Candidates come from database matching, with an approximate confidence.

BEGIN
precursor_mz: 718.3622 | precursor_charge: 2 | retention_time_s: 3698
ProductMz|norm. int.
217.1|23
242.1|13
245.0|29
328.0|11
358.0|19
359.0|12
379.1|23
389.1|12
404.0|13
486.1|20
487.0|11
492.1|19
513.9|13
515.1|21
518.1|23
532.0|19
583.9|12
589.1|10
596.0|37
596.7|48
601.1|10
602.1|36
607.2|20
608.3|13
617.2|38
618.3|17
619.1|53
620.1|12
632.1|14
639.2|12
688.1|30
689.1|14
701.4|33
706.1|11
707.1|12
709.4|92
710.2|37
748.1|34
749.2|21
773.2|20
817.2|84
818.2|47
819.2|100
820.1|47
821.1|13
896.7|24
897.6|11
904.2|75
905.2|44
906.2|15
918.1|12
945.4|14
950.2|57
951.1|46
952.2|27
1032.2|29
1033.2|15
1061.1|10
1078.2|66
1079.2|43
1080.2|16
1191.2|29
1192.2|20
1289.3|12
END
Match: MLIQMAETELEK
Confidence: almost certain, 99%
Calculated monoisotopic mass: 1434.7098 Da
Share of listed intensity explained: 56%
Bonds covered: 9 of 11
Precursor neutral mass: 1434.710 Da
Annotation:
- 217.1: a2
- 245.0: b2
- 358.0: b3
- 389.1: y3
- 486.1: b4
- 518.1: y4
- 589.1: a5
- 596.0: y10++
- 601.1: y5-H2O
- 602.1: y5-NH3
- 617.2: b5
- 618.3: b5 isotope
- 619.1: y5
- 620.1: y5 isotope
- 688.1: b6
- 689.1: b6 isotope
- 709.4: prec-H2O++
- 748.1: y6
- 749.2: y6 isotope
- 817.2: b7
- 818.2: b7 isotope
- 819.2: y7
- 820.1: y7 isotope
- 918.1: b8
- 950.2: y8
- 1078.2: y9
- 1079.2: y9 isotope
- 1289.3: b11

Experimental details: The protein sample was treated with trypsin for digestion. MS2 fragmentation method: CID. Fragment m/z values are accurate only to about 0.5.